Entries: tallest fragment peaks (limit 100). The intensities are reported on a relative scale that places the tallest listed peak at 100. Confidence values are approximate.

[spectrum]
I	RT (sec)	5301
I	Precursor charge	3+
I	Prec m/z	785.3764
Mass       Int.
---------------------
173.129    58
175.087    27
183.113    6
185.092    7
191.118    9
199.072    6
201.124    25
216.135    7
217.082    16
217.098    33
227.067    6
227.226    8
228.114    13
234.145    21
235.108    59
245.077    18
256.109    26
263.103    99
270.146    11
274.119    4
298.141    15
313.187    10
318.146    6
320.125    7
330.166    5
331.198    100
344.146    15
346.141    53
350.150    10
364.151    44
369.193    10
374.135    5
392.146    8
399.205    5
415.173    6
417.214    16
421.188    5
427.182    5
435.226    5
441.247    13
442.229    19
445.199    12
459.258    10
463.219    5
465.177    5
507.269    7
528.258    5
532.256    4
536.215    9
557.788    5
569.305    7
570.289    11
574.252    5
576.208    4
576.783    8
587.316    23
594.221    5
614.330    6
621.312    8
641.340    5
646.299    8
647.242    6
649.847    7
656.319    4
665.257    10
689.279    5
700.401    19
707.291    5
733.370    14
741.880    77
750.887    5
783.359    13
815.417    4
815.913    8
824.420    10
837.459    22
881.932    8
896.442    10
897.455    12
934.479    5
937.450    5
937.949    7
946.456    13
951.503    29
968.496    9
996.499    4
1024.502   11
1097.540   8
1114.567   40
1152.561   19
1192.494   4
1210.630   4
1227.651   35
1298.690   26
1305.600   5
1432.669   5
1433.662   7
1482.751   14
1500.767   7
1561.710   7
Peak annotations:
- int TV-CO, 173.129
- int TV-H2O, 183.113
- int PS, 185.092
- int DT-H2O, 199.072
- int TV, 201.124
- y2-H2O, 216.135
- int DT, 217.082
- int ED-H2O, 227.067
- y2, 234.145
- a2, 235.108
- int ED, 245.077
- b2, 263.103
- int W(ox)A, 274.119
- y3-H2O, 313.187
- int TVE, 330.166
- y3, 331.198
- int VED, 344.146
- b3-H2O, 346.141
- int FW(ox), 350.150
- b3, 364.151
- int EDF-H2O, 374.135
- int EDF, 392.146
- int YNH, 415.173
- int FW(ox)A, 421.188
- a4, 435.226
- y4-H2O, 441.247
- y4-NH3, 442.229
- y4, 459.258
- b4, 463.219
- int DFW(ox), 465.177
- int HIQQ, 507.269
- int LYNH, 528.258
- int DFW(ox)A, 536.215
- y9++, 557.788
- y5-H2O, 569.305
- y5-NH3, 570.289
- b5-H2O, 574.252
- y5, 587.316
- int EDFW(ox), 594.221
- y10++, 614.330
- y11-NH3++, 641.340
- y11++, 649.847
- b6-H2O, 689.279
- y6, 700.401
- b6, 707.291
- y12-H2O++, 741.880
- y12++, 750.887
- y13-H2O++, 815.417
- y13-NH3++, 815.913
- y13++, 824.420
- y7, 837.459
- y14++, 881.932
- y8-NH3, 934.479
- y15-H2O++, 937.450
- y15-NH3++, 937.949
- y15++, 946.456
- y8, 951.503
- y9-NH3, 1097.540
- y9, 1114.567
- y10-NH3, 1210.630
- y10, 1227.651
- y11, 1298.690
- y12-H2O, 1482.751
- y12, 1500.767
Likeliest peptide: FDTVEDFW(ox)ALYNHIQQPSK (confidence 90%)
Modifications: oxidation on W8
Molecular formula: C109H152N26O33
Calculated mass: 2353.1015 Da
Cleavages seen: 16 of 18
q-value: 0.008
Organism: Danio rerio
Neutral mass: 2353.107 Da
Residues the ladder does not order: F1-D2, S18-K19

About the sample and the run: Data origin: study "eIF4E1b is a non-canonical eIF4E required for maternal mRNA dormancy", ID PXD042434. Derived from Danio rerio. The proteins underwent trypsin digestion. Fragmented using HCD.